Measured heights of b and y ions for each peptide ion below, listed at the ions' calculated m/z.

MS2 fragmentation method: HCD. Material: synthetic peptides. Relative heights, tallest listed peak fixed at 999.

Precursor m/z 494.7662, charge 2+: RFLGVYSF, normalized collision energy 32
* 166.09,999 = y1
* 253.12,589 = y2
* 304.18,20 = b2
* 412.23,20 = b7^2
* 416.18,40 = y3
* 417.26,50 = b3
* 474.28,240 = b4
* 573.35,979 = b5
* 736.41,729 = b6
* 823.45,310 = b7

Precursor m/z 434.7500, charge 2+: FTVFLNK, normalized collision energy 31
* 147.11,140 = y1
* 249.12,410 = b2
* 261.16,979 = y2
* 310.69,20 = y5^2
* 348.19,210 = b3
* 374.24,529 = y3
* 521.31,869 = y4
* 620.38,999 = y5
* 721.42,599 = y6

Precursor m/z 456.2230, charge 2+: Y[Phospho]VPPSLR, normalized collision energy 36
* 175.12,200 = y1
* 236.65,170 = y4^2
* 285.17,529 = y5^2
* 288.20,30 = y2
* 343.11,20 = b2
* 375.24,100 = y3
* 472.29,969 = y4
* 569.34,999 = y5

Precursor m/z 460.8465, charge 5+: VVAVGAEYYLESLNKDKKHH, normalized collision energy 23
* 156.08,280 = y1
* 199.14,190 = b2
* 270.18,170 = b3
* 275.17,190 = y4^2
* 369.25,70 = b4
* 369.54,60 = y9^3
* 396.73,10 = y6^2
* 412.55,90 = y10^3
* 421.23,20 = y3
* 426.27,320 = b5
* 450.25,549 = y11^3
* 453.75,60 = y7^2
* 497.31,240 = b6
* 504.60,999 = y12^3
* 510.29,80 = y8^2
* 549.33,20 = y4
* 553.81,400 = y9^2
* 558.96,889 = y13^3
* 601.97,150 = y14^3
* 618.33,649 = y10^2
* 625.65,50 = y15^3
* 626.35,170 = b7
* 644.66,260 = y16^3
* 664.35,20 = y5
* 674.87,609 = y11^2
* 677.68,60 = y17^3
* 701.36,10 = y18^3
* 756.40,220 = y12^2
* 789.41,30 = b8
* 837.93,60 = y13^2
* 902.45,20 = y14^2
* 966.48,10 = y16^2

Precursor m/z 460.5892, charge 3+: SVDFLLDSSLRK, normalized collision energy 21
* 187.11,120 = b2
* 302.13,20 = b3
* 409.74,20 = y7^2
* 466.28,40 = y8^2
* 539.82,80 = y9^2
* 590.36,20 = y5
* 597.33,999 = y10^2
* 646.86,30 = y11^2
* 705.39,30 = y6
* 818.47,30 = y7

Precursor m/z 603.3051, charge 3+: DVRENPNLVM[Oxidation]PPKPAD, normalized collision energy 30
* 134.04,20 = y1
* 302.13,130 = y3
* 307.65,20 = b5^2
* 312.67,110 = y6^2
* 356.17,50 = b6^2
* 386.19,120 = y7^2
* 413.20,280 = b7^2
* 430.23,40 = y4
* 435.72,30 = y8^2
* 469.74,440 = b8^2
* 519.27,50 = b9^2
* 527.28,120 = y5
* 592.79,30 = b10^2
* 597.81,30 = y11^2
* 614.29,330 = b5
* 624.34,999 = y6
* 771.37,519 = y7
* 825.38,400 = b7
* 870.44,140 = y8
* 938.47,380 = b8
* 983.52,40 = y9
* 1037.54,110 = b9
* 1097.57,20 = y10
* 1184.57,50 = b10

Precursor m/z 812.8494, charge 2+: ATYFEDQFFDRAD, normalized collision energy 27
* 134.04,11 = y1
* 173.09,213 = b2
* 205.08,34 = y2
* 336.16,292 = b3
* 361.18,348 = y3
* 476.21,449 = y4
* 483.22,135 = b4
* 571.74,11 = y9^2
* 612.27,90 = b5
* 623.28,707 = y5
* 645.28,146 = y10^2
* 710.81,67 = b11^2
* 726.81,247 = y11^2
* 727.29,213 = b6
* 746.33,22 = b12^2
* 770.35,707 = y6
* 777.33,22 = y12^2
* 855.35,67 = b7
* 898.41,427 = y7
* 1002.42,67 = b8
* 1013.43,954 = y8
* 1142.47,999 = y9
* 1149.49,22 = b9
* 1289.54,797 = y10
* 1420.62,22 = b11
* 1452.61,213 = y11

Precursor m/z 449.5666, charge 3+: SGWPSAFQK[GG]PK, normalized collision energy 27
* 145.06,80 = b2
* 147.11,90 = y1
* 243.66,10 = y3^2
* 244.17,420 = y2
* 307.68,20 = y4^2
* 331.14,210 = b3
* 381.22,70 = y5^2
* 428.19,30 = b4
* 460.25,20 = y7^2
* 486.30,360 = y3
* 508.78,999 = y8^2
* 515.22,20 = b5
* 552.27,20 = b9^2
* 586.26,160 = b6
* 601.82,70 = y9^2
* 614.36,320 = y4
* 733.33,30 = b7
* 761.43,220 = y5
* 832.47,240 = y6
* 919.50,280 = y7
* 1016.55,80 = y8

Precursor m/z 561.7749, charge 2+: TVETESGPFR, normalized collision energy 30
* 175.12,80 = y1
* 201.12,430 = b2
* 322.19,10 = y2
* 330.17,90 = b3
* 419.24,50 = y3
* 431.21,20 = b4
* 476.26,130 = y4
* 563.29,270 = y5
* 692.34,160 = y6
* 793.38,380 = y7
* 922.43,999 = y8
* 1021.49,10 = y9

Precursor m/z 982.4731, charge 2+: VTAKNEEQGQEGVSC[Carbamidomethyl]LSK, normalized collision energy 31
* 147.11,155 = y1
* 201.12,172 = b2
* 234.14,551 = y2
* 347.23,276 = y3
* 400.26,121 = b4
* 507.26,396 = y4
* 514.30,258 = b5
* 543.26,17 = b10^2
* 594.29,999 = y5
* 607.79,52 = b11^2
* 636.30,103 = b12^2
* 643.34,207 = b6
* 685.83,34 = b13^2
* 693.36,103 = y6
* 729.35,34 = b14^2
* 750.38,655 = y7
* 772.38,207 = b7
* 782.85,17 = y14^2
* 846.90,344 = y15^2
* 879.42,362 = y8
* 882.42,362 = y16^2
* 900.44,190 = b8
* 932.94,190 = y17^2
* 957.46,52 = b9
* 1007.48,103 = y9
* 1064.50,723 = y10
* 1085.52,86 = b10
* 1192.56,293 = y11
* 1214.56,86 = b11
* 1271.59,69 = b12
* 1321.61,293 = y12
* 1370.65,103 = b13
* 1450.65,276 = y13
* 1457.69,34 = b14
* 1564.69,448 = y14
* 1692.79,52 = y15
* 1763.82,34 = y16
* 1817.83,17 = b17

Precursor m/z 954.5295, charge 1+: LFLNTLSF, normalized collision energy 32
* 253.12,150 = y2
* 261.16,999 = b2
* 366.20,60 = y3
* 374.24,380 = b3
* 467.25,30 = y4
* 488.29,120 = b4
* 589.33,330 = b5
* 702.42,40 = b6
* 789.45,40 = b7

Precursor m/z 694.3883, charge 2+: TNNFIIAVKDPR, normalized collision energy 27
* 175.12,40 = y1
* 216.10,40 = b2
* 272.17,999 = y2
* 330.14,50 = b3
* 477.21,80 = b4
* 515.29,20 = y4
* 586.84,20 = y10^2
* 590.29,40 = b5
* 614.36,20 = y5
* 685.40,90 = y6
* 703.38,20 = b6
* 774.41,20 = b7
* 798.48,130 = y7
* 873.48,20 = b8
* 911.57,60 = y8
* 1058.64,30 = y9
* 1116.60,430 = b10